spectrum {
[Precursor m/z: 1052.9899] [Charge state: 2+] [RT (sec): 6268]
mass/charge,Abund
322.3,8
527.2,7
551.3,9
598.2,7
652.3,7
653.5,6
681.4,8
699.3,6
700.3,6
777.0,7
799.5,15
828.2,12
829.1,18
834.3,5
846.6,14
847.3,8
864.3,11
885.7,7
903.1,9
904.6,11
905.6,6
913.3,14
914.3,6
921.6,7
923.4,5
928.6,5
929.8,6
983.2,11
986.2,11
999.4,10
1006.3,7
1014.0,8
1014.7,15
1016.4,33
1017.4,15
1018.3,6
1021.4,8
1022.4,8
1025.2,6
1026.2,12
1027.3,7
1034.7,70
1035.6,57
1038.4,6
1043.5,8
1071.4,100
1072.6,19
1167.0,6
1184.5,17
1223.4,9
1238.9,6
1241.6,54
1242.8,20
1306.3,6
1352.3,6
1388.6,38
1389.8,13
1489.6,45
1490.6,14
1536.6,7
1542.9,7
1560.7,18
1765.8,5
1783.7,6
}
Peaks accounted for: 322.3: y2; 527.2: b5-H2O; 551.3: y4; 598.2: b6-H2O; 652.3: y5; 699.3: b7-H2O; 700.3: b7-NH3; 799.5: y6; 846.6: b8-H2O; 847.3: b8-NH3; 864.3: b8; 903.1: y16 2+; 913.3: y7; 914.3: y7 M+1; 921.6: b9; 1014.7: y8; 1016.4: b10-H2O; 1017.4: b10-H2O M+1; 1034.7: b10; 1035.6: b10 M+1; 1071.4: y9; 1072.6: y9 M+1; 1184.5: y10; 1241.6: y11; 1242.8: y11 M+1; 1388.6: y12; 1389.8: y12 M+1; 1489.6: y13; 1490.6: y13 M+1; 1536.6: b15-H2O; 1542.9: y14-H2O; 1560.7: y14; 1765.8: b17-H2O; 1783.7: b17
ID: ENGMLATFGIGTNFTNDFR
Match probability: 0.99
Modified residues: none
Molecular formula: C92H137N25O30S
Monoisotopic mass: 2103.9684 Da
Error: -1.5 ppm
Matched intensity: 74%
Cleavages seen: 13 of 18
Neutral mass: 2103.965 Da

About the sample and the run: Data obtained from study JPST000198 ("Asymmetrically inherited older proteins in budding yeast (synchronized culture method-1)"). This one is from Saccharomyces cerevisiae. Conditions of this sample: material: daughter cells; treatment: alpha-factor synchronization; time: one cell cycle after G1 release; fraction: fraction 3. Proteins were digested with trypsin. What were the spectra measured on? LTQ Orbitrap. Low-resolution MS/MS; allow 0.5 m/z on fragment masses.